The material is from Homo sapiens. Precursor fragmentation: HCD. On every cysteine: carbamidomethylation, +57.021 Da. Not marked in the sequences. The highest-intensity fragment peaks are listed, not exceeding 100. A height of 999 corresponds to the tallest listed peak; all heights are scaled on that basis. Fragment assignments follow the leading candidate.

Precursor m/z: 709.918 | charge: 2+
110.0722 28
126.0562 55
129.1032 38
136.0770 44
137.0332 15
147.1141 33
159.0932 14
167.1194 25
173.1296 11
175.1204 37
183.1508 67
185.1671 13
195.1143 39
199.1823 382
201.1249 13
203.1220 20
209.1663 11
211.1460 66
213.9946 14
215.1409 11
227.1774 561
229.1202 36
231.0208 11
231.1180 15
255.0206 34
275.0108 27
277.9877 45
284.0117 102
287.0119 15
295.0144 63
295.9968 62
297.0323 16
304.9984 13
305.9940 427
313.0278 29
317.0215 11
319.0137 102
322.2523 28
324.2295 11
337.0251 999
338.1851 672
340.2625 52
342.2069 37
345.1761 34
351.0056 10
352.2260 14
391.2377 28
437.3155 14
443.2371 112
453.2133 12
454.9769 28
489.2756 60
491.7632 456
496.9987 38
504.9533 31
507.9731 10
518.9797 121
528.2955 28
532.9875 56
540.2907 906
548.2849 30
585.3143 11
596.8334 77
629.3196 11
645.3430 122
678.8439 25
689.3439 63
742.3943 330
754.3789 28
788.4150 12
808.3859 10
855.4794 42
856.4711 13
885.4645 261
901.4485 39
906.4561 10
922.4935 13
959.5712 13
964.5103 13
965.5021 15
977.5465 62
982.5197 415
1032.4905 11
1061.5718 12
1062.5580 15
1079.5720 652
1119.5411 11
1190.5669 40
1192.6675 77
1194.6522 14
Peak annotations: 110.0722 -> imm. H, 136.0770 -> imm. Y, 167.1194 -> internal PP-28, 175.1204 -> y1, 183.1508 -> internal LP-28, 195.1143 -> internal PP, 199.1823 -> a2, 209.1663 -> b2-18, 211.1460 -> internal LP, 227.1774 -> b2, 322.2523 -> b3-18, 324.2295 -> internal ILP, 338.1851 -> y2, 340.2625 -> b3, 391.2377 -> internal PPPV, 437.3155 -> b4, 443.2371 -> y7^2, 453.2133 -> y3, 491.7632 -> y8^2, 528.2955 -> internal PPPVH, 540.2907 -> y9^2, 548.2849 -> internal PVHVD, 596.8334 -> y10^2, 645.3430 -> internal PPVHVD, 689.3439 -> y5, 788.4150 -> y6, 885.4645 -> y7, 964.5103 -> y8-18, 982.5197 -> y8, 1061.5718 -> y9-18, 1079.5720 -> y9, 1192.6675 -> y10
Top candidate: LILPPPVHVDYR [0.99]
PTMs: none
Chemical formula: C68H107N17O16
Calculated mass: 1417.8082 Da
Bonds covered: 9 of 11
Species: Homo sapiens